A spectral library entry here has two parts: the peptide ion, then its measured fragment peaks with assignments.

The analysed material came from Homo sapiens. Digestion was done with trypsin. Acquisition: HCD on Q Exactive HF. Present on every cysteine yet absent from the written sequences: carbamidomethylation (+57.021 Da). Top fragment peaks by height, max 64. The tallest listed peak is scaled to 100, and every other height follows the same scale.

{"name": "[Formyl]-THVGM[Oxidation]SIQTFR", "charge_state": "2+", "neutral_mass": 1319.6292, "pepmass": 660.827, "ions": {"101.072": [23, "imm Q"], "102.056": [10, "a1"], "110.072": [33, "imm H"], "120.081": [24, "imm F"], "127.087": 12, "129.103": 60, "130.087": 13, "136.076": 51, "143.119": 17, "147.114": 23, "155.082": 10, "157.135": 14, "173.130": 11, "175.120": [53, "y1"], "185.130": 12, "199.181": 49, "200.104": 19, "200.182": 14, "205.072": 17, "227.178": 17, "230.080": 23, "239.115": [24, "a2"], "240.136": 10, "267.110": [100, "b2"], "288.205": 10, "298.110": 9, "304.147": 10, "311.098": 12, "311.182": 12, "338.184": [15, "a3"], "366.178": [24, "b3"], "399.155": 11, "423.206": [11, "b4"], "527.212": 12, "528.218": 13, "529.230": 9, "546.293": 9, "568.331": 11, "569.301": 9, "596.305": [10, "y10²⁺"], "597.807": 19, "602.305": 9, "603.840": 12, "628.298": 24, "628.825": [20, "precursor-CH4SO²⁺"], "629.808": 26, "630.288": 25, "642.331": 11, "643.312": 10, "651.355": 13, "651.839": 17, "745.420": 12, "751.407": [13, "y6"], "756.374": 9, "789.355": 22, "834.443": 9, "880.453": 14, "890.470": 9, "891.469": [61, "y8-CH4SO"], "910.424": 9, "955.469": [35, "y8"], "990.533": 23, "1009.494": 10, "1054.553": [13, "y9"]}}
Est. probability: 85%

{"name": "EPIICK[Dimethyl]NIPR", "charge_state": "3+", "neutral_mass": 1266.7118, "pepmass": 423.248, "ions": {"101.072": 7, "102.056": [10, "a1"], "110.072": 28, "112.088": [4, "imm R-NH3"], "115.087": 4, "120.081": 25, "129.103": 24, "130.086": 14, "136.076": 21, "141.103": 4, "143.118": 10, "145.098": 9, "147.114": 17, "157.135": 5, "158.093": [4, "y1-NH3"], "167.093": 7, "169.098": 5, "169.134": 4, "173.129": 4, "175.120": [28, "y1"], "181.098": 31, "183.113": 5, "183.151": 5, "185.167": 5, "197.130": 4, "199.182": 14, "201.125": 9, "209.093": [32, "b2-H2O"], "244.167": 3, "250.120": 12, "255.146": [11, "y2-NH3"], "272.174": [19, "y2"], "294.185": 8, "308.174": 5, "328.220": [11, "y5²⁺"], "366.213": 6, "371.245": 6, "379.212": 3, "380.232": [6, "y9³⁺"], "385.254": [4, "y3"], "399.719": [3, "y6-NH3²⁺"], "400.230": 8, "407.262": 6, "408.233": [98, "y6²⁺"], "419.274": 5, "431.213": 4, "456.265": [5, "y7-NH3²⁺"], "464.776": [100, "y7²⁺"], "468.263": 4, "472.249": 4, "499.301": [12, "y4"], "512.802": [3, "y8-NH3²⁺"], "516.302": 6, "521.318": [64, "y8²⁺"], "544.292": [9, "ICK[Dimethyl]N internal"], "557.299": 4, "567.364": 19, "569.842": [4, "y9²⁺"], "579.318": 4, "621.821": 4, "655.426": [4, "y5"], "657.373": 5, "815.466": [6, "y6"], "865.457": [4, "b7-H2O"]}}
Est. probability: 90%